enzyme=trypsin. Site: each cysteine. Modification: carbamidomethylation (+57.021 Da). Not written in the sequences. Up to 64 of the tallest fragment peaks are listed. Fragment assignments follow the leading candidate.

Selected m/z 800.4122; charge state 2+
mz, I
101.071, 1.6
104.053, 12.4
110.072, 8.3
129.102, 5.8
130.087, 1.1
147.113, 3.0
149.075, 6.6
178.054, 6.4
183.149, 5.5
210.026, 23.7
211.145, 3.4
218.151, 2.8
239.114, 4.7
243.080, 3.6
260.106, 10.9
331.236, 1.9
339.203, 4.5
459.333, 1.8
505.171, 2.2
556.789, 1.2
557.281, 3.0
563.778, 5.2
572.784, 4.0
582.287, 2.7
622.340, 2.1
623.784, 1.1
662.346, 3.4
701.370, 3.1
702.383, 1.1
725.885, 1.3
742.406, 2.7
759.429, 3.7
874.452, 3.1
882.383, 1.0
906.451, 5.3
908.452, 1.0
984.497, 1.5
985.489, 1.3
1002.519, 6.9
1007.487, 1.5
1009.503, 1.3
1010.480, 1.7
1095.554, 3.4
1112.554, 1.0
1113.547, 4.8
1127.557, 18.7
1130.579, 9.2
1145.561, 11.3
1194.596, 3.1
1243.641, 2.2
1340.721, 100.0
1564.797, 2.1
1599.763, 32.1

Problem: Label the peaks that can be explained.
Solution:
101.07,immonium Q
104.05,immonium M
129.10,y1-H2O
130.09,y1-NH3
147.11,y1
183.15,int. PI-CO
211.15,int. PI
218.15,y2
243.08,b2-NH3
260.11,b2
331.24,y3
339.20,int. QPI
459.33,y4
556.79,y10-H2O 2+
557.28,y10-NH3 2+
582.29,int. PIQQD
622.34,y11 2+
662.35,y12-NH3 2+
725.89,y13-H2O 2+
742.41,y7-NH3
759.43,y7
874.45,y8
984.50,y9-H2O
985.49,y9-NH3
1002.52,y9
1112.55,y10-H2O
1113.55,y10-NH3
1130.58,y10
1243.64,y11
1340.72,y12

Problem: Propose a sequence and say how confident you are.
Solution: MQPIQQDQGDKLAK
Certainty: very high

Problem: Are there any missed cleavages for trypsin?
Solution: Cleavage was missed after K11, for a total of 1.

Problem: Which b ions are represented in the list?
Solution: b2.

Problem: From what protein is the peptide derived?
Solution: Rho family, small GTP binding protein Rac3, putative (ACA1_064820, L8GXI3), residues 136 to 149 (shared; other genes: 1).